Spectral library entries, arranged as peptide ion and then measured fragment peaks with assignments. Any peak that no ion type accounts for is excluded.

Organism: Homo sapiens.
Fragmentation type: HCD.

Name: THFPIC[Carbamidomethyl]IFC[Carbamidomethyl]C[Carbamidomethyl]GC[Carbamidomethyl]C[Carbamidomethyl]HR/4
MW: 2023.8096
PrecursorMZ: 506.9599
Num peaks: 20
175.118 53 y1
239.113 41 b2
246.126 36 int. IC[Carbamidomethyl]-CO
274.121 6 int. IC[Carbamidomethyl]
308.105 13 y4-NH3++
312.177 6 y2
386.181 100 b3
425.149 19 y6++
472.206 15 y3
483.235 16 b4
496.650 18 y7-NH3++
505.165 44 y7++
578.698 34 y8++
596.316 35 b5
632.237 14 y4
689.260 55 y5
756.350 18 b6
849.288 79 y6
1009.317 46 y7
1156.392 26 y8
Est. probability: 0.99